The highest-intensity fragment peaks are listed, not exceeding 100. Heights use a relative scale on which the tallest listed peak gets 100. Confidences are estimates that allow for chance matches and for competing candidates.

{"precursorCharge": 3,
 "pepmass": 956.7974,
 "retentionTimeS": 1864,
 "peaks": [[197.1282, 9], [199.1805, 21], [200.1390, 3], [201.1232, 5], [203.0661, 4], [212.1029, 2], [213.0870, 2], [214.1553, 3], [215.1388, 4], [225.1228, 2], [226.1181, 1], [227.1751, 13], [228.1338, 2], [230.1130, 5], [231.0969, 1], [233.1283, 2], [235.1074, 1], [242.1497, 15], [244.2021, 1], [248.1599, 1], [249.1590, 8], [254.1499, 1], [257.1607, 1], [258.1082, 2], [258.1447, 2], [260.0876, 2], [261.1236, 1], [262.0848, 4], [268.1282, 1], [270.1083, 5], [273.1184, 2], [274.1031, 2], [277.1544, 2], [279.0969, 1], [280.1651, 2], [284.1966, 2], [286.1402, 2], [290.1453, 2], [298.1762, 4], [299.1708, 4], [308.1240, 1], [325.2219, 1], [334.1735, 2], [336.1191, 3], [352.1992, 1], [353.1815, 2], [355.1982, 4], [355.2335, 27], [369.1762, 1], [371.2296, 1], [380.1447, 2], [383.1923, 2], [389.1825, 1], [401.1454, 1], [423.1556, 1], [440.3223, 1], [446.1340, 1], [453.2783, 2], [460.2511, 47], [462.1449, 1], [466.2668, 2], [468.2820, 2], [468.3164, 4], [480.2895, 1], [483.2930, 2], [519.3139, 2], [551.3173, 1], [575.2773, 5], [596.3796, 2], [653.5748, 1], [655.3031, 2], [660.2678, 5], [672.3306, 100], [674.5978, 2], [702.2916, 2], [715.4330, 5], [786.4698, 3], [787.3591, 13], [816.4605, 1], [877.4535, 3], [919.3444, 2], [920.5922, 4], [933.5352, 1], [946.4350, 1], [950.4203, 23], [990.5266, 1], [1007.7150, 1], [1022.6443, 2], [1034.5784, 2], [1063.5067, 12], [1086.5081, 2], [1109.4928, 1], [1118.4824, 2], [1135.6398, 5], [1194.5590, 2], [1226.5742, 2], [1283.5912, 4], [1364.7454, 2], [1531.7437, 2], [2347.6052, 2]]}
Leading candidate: LLQLGAKPVTC[Carbamidomethyl]SDSDGYIYDPDGIDR
Chance of being right: 50%
Other candidates: LIQLGAKPVTC[Carbamidomethyl]SDSDGYIYDPDGIDR, 50%
These differ only by I and L, which have the same mass.
Peaks accounted for, assuming the first:
- y6, 672.3306
- y4, 460.2511
- b3, 355.2335
- y8, 950.4203
- a2, 199.1805
- internal LQ, 242.1497
- b2, 227.1751
- y7, 787.3591
- y9, 1063.5067
- internal PV, 197.1282
- internal YI-CO, 249.1590
- internal PDG, 270.1083
- internal PVTC[Carbamidomethyl]SD, 660.2678
- y5, 575.2773
- internal VT, 201.1232
- internal PVT, 298.1762
- internal SD, 203.0661
- internal TC[Carbamidomethyl], 262.0848
- y11, 1283.5912
- internal QLG, 299.1708
- b9, 920.5922
- b4, 468.3164
- internal DGY, 336.1191
- internal LQ-CO, 214.1553
- internal AK, 200.1390
- internal YI, 277.1544
- y10, 1226.5742
- internal DGI, 286.1402
- y2, 290.1453
- internal SDG, 260.0876
- y6-NH3, 655.3031
- internal DP, 213.0870
- internal GYI, 334.1735
- internal PVT-H2O, 280.1651
- y2-NH3, 273.1184
- b6, 596.3796
- internal PDGI, 383.1923
- a4, 440.3223
- internal YD, 279.0969
- internal GAK, 257.1607
- internal KPV, 325.2219

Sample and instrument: Enzyme used for proteolysis: trypsin. Spectra from Q Exactive, fragmentation method HCD.